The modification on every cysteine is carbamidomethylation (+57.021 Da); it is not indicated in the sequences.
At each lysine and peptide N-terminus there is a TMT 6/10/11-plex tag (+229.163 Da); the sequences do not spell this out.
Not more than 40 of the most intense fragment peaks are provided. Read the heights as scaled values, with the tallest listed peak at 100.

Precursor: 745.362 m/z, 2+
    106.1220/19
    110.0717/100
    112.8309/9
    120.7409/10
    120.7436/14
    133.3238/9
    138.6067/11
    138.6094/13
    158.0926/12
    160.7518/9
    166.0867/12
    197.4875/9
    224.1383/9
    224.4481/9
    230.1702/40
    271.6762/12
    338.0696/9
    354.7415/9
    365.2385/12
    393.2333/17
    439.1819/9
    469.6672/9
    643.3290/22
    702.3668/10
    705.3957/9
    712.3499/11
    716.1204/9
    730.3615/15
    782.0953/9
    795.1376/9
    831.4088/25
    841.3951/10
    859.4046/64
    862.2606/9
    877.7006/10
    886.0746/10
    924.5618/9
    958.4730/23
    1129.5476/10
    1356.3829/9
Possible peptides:
- YYSSEVHSAAF	confident
Mods: only the fixed ones
Formula: C66[13C]4H97N14[15N]O21
Calculated monoisotopic mass: 1488.7088 Da
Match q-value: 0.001
Protein's organism: Drosophila melanogaster
Precursor neutral mass: 1488.709 Da
Peptide ends: one end was not made by the enzyme
Order not fixed by the main ion series: Y2-S3, H7-A10
Assigned peaks: H immonium = 110.0717, b5 = 859.4046, cleaved tag = 230.1702, a5 = 831.4088, b6 = 958.4730, b3 = 643.3290, b1 = 393.2333, b4 = 730.3615, y1 = 166.0867, a1 = 365.2385, b4-H2O = 712.3499, a4 = 702.3668, b5-H2O = 841.3951

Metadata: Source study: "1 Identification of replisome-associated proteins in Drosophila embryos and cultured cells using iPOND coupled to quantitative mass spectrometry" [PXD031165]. Material from Drosophila melanogaster was analysed. Sample conditions: material: whole embryos; time: 3-5 h after egg laying (post-MZT); extract: iPOND streptavidin pull-down of EdU-labelled nascent chromatin; multiplexed conditions: EdU pulse and thymidine chase replicates. Peptides were generated by digestion with trypsin. Fragment ions were generated by HCD.